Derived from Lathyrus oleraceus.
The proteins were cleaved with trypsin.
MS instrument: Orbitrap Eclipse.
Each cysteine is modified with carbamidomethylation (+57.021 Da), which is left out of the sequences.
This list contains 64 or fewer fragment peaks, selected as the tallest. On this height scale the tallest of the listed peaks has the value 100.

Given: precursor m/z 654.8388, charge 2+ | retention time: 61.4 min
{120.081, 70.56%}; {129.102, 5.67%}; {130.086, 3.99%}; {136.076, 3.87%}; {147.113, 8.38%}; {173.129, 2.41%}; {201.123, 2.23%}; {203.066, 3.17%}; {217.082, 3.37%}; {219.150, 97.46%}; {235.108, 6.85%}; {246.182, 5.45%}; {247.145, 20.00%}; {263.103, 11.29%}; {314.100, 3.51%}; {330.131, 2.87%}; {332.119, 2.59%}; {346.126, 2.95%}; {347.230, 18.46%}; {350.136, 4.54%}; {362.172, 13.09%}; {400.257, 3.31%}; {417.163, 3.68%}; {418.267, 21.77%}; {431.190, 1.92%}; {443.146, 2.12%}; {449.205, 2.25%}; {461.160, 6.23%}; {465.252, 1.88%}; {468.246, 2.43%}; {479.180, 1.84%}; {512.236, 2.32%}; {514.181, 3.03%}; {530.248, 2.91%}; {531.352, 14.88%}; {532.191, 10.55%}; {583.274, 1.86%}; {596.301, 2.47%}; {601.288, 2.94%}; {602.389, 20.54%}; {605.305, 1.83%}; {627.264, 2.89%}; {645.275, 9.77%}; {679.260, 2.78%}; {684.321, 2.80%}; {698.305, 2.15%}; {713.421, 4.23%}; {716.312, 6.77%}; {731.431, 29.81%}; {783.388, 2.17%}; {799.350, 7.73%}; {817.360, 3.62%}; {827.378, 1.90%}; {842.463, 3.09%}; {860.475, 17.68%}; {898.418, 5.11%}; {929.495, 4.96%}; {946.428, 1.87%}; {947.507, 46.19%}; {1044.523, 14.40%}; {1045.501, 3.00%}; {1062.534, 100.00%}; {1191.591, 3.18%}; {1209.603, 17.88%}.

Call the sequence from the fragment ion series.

Neutral mass 1307.663 Da (precursor m/z 654.8388, 2+).

The y ladder begins at 19.018 (water plus a proton) and is read from the C-terminus:
y1 147.113: +128.095 = K
y2 246.182: +99.069 = V
y3 347.230: +101.048 = T
y4 418.267: +71.037 = A
y5 531.352: +113.085 = L/I
y6 602.389: +71.037 = A
y7 731.431: +129.042 = E
y8 860.475: +129.044 = E
y9 947.507: +87.032 = S
y10 1062.534: +115.027 = D
y11 1209.603: +147.069 = F
End of the y ladder to MH+: 99.07 = V

For the b series, read from the N-terminus and start from a proton (1.007):
b2 247.145: +246.138 = maybe F + V; order not shown
b3 362.172: +115.027 = D
b4 449.205: +87.033 = S

The peptide in the match is VFDSEEALATVK, at 1307.661 Da by calculation. The steps do not tell L from I, so the letters chosen there are not shown by the ladders.

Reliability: secure
Marked peaks:
F immonium	120.081
y_1-H2O	129.102
y_1-NH3	130.086
y_1	147.113
int(TV-CO)	173.129
int(TV)	201.123
int(DS)	203.066
int(SE)	217.082
a_2	219.150
int(FD-CO)	235.108
y_2	246.182
b_2	247.145
int(FD)	263.103
int(EEA)	330.131
int(SEE)	346.126
y_3	347.230
int(FDS)	350.136
b_3	362.172
y_4-H2O	400.257
int(SEEA)	417.163
y_4	418.267
b_4-H2O	431.190
b_4	449.205
y_9-H2O++	465.252
int(FDSE)	479.180
y_5	531.352
y_11-H2O++	596.301
y_6	602.389
y_11++	605.305
y_7-H2O	713.421
y_7	731.431
y_8-H2O	842.463
y_8	860.475
y_9-H2O	929.495
y_9	947.507
y_10-H2O	1044.523
y_10	1062.534
y_11-H2O	1191.591
y_11	1209.603